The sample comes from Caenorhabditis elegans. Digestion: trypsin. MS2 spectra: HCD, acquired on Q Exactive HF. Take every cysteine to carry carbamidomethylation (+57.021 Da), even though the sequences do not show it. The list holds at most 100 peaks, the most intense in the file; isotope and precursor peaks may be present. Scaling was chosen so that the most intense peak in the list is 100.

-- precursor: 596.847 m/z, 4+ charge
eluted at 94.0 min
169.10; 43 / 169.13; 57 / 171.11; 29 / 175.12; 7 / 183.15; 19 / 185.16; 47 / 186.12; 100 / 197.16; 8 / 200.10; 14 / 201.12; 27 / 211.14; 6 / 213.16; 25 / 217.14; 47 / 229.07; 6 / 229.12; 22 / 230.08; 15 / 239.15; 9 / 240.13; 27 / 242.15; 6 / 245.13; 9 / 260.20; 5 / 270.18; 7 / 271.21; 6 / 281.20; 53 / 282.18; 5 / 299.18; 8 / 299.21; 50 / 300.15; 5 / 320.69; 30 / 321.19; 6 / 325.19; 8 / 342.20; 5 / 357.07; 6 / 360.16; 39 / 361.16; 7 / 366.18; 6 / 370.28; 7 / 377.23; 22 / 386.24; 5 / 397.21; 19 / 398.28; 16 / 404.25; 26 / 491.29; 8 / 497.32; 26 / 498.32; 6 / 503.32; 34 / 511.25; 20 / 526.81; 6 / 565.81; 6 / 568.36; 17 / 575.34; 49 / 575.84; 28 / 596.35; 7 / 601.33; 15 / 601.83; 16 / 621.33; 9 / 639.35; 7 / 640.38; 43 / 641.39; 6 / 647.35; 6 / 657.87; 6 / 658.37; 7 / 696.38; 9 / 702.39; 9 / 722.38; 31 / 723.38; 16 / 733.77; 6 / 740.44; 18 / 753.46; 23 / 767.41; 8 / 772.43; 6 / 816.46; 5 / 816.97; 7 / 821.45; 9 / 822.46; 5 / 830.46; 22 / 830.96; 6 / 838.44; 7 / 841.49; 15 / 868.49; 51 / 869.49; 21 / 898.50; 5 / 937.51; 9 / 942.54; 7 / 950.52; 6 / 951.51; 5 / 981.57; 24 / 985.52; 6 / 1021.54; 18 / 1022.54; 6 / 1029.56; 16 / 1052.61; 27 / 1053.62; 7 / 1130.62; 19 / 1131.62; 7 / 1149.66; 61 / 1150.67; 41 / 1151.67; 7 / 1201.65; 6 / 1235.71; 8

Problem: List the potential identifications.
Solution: GKLVAQKPINDAPAIDLHVGSIK
Est. probability: 99%

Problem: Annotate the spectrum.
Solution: {"186.12": "b2", "1149.66": "y11", "281.20": "b3-18", "868.49": "y8", "299.21": "b3", "575.34": "y11^2+", "185.16": "internal LV-28", "640.38": "y6", "169.10": "b2-17", "1150.67": "y11 isotope", "503.32": "y5", "320.69": "y6^2+", "171.11": "internal VA", "575.84": "y11^2+ isotope", "1052.61": "y10", "240.13": "internal APA", "201.12": "internal SI", "404.25": "y4", "213.16": "internal LV", "981.57": "y9", "753.46": "y7", "229.12": "internal ID", "830.46": "y16^2+", "377.23": "y7^2+", "869.49": "y8 isotope", "511.25": "internal PINDA", "397.21": "internal PAID", "183.15": "internal PI-28", "398.28": "b4", "230.08": "internal ND", "200.10": "internal AQ", "821.45": "y16-18^2+", "1235.71": "b12", "491.29": "y9^2+", "325.19": "internal PIN", "1053.62": "y10 isotope", "658.37": "b13-17^2+", "816.97": "b16^2+ isotope", "639.35": "y18^3+", "370.28": "a4", "1151.67": "y11 2nd isotope", "641.39": "y6 isotope", "211.14": "internal PI", "366.18": "internal DLH", "271.21": "a3", "733.77": "y21^3+", "526.81": "y10^2+", "321.19": "y6^2+ isotope", "830.96": "y16^2+ isotope", "657.87": "b13-18^2+", "300.15": "internal AID", "282.18": "b3-17", "816.46": "b16^2+", "260.20": "y2", "386.24": "y4-18", "342.20": "internal IDL"}

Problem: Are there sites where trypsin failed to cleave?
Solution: 1, on the C-terminal side of K2.

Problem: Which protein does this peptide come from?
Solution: transketolase (tkt-1, O17759), residues 279 to 301.